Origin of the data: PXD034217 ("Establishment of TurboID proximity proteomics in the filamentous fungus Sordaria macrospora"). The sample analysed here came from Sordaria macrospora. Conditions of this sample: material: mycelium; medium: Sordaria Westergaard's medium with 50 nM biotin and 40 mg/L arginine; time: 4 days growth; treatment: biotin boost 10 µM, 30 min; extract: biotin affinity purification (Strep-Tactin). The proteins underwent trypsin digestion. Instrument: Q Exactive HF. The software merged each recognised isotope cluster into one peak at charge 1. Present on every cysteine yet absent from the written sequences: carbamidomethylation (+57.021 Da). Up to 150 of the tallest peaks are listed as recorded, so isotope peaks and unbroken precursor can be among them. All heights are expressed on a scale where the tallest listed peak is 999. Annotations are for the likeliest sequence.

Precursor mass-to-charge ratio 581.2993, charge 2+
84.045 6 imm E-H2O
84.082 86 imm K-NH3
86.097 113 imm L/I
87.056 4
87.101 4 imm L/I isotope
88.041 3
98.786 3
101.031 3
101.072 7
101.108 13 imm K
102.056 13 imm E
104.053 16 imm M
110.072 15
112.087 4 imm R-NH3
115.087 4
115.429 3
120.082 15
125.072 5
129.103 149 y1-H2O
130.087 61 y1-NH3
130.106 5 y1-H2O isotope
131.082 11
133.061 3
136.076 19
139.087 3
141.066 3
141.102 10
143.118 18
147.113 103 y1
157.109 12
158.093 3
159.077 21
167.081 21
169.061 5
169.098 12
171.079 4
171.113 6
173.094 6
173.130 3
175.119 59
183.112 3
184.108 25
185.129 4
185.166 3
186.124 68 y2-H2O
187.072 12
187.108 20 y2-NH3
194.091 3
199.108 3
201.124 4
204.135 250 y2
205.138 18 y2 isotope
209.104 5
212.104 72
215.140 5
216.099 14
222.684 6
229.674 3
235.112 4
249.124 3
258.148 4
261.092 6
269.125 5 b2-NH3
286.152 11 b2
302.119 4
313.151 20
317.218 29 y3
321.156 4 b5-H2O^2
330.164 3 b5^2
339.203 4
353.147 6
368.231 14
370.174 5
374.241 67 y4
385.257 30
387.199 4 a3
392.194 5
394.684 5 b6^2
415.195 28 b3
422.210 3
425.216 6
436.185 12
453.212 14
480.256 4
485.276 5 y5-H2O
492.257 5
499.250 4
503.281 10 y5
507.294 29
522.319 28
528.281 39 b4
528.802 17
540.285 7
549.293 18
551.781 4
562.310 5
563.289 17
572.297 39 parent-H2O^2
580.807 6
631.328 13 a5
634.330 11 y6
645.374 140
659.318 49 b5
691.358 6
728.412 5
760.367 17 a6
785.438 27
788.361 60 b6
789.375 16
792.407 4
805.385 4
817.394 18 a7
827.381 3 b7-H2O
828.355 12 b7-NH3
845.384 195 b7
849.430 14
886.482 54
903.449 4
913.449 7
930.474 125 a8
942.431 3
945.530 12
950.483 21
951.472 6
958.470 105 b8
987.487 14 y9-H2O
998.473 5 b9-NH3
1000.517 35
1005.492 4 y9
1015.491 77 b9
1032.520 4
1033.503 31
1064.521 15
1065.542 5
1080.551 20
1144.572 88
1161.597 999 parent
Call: REEIMEGLGK - secure
Formula: C48H84N14O17S
Calculated mass: 1160.5860 Da
Error: -1.6 ppm
Explained intensity: 70%
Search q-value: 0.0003
Protein: glutamine--fructose-6-phosphate transaminase (isomerizing) (SMACR_00314, A0A8S9A5X9)
Protein's organism: Sordaria macrospora
Observed mass: 1160.584 Da
Order not shown by the fragments: none